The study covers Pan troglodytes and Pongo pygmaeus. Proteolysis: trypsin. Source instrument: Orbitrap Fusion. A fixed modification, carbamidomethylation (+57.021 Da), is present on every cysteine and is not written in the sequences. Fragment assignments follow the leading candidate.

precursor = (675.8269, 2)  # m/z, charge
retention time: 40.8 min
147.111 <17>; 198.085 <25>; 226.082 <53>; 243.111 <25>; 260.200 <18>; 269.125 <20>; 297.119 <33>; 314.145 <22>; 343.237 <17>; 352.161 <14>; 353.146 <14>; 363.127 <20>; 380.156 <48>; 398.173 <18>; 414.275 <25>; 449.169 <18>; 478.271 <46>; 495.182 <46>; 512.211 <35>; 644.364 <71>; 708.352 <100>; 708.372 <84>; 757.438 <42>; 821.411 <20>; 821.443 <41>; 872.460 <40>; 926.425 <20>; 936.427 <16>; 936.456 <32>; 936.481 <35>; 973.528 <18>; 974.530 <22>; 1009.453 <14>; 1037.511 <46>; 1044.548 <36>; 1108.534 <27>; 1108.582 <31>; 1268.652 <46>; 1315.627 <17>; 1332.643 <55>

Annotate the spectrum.
147.11 y1 +K; 260.20 y2 +L; 478.27 y4 +AM(ox); 708.35 y6 +TE; 821.44 y7 +I; 936.48 y8 +D; 1037.51 y9 +T; 1108.53 y10 +A; 243.11 b2 +QN; 314.15 b3 +A; 343.24 y3-CH4SO; 644.36 y6-CH4SO; 226.08 b2-NH3; 297.12 b3-NH3; 398.17 b4-NH3; 512.21 b5-H2O; 926.43 b9-H2O; 449.17 internal TEAM(ox)

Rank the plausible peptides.
QNATDITEAM(ox)LK, 99%

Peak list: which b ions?
b2 and b3.

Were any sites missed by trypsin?
None present.